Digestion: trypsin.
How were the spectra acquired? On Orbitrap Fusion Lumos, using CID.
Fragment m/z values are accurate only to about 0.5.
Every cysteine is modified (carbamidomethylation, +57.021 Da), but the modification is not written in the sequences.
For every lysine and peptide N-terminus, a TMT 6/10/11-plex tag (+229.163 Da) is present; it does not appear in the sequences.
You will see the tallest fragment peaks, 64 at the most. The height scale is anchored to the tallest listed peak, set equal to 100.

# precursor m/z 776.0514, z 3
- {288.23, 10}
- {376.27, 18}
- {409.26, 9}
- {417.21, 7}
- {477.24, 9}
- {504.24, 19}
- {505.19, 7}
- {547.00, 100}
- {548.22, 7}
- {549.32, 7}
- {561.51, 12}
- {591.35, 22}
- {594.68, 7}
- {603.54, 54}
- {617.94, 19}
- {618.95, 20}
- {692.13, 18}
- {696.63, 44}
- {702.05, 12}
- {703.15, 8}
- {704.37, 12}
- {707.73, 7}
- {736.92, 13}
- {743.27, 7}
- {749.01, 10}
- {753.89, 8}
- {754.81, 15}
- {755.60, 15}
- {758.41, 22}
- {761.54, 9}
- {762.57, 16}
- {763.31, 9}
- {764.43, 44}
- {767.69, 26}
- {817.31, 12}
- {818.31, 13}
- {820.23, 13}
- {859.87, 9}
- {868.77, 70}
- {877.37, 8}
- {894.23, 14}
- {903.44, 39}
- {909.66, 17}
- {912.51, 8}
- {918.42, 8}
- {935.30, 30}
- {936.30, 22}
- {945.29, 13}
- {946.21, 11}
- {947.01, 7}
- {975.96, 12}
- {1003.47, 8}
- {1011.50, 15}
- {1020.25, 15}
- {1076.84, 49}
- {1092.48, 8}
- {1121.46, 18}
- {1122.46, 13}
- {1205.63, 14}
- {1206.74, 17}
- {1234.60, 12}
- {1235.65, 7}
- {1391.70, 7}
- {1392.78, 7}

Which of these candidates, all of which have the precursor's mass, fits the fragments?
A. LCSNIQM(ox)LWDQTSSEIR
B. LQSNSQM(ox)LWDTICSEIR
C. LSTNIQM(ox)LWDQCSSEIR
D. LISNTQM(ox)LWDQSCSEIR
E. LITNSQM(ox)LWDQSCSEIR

Chosen: A (LCSNIQM(ox)LWDQTSSEIR).

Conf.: high
Labelled peaks: {"y2": 288.23, "y3": 417.21, "y4": 504.24, "y5": 591.35, "y6": 692.13, "y7": 820.23, "y8": 935.30, "y9": 1121.46, "y9++": 561.51, "y10": 1234.60, "y10++": 617.94, "y12++": 755.60, "y15++": 912.51, "b4": 704.37, "b5": 817.31, "b6": 945.29, "b7": 1092.48, "b7++": 547.00, "b8": 1205.63, "b8++": 603.54, "b9": 1391.70, "b9++": 696.63, "b10++": 753.89, "b11++": 818.31, "b15++": 1020.25, "b16++": 1076.84, "y14++ or b12++": 868.77, "y4 iso1": 505.19, "y8 iso1": 936.30, "y9 iso1": 1122.46, "y10 iso1": 1235.65, "b9 iso1": 1392.78}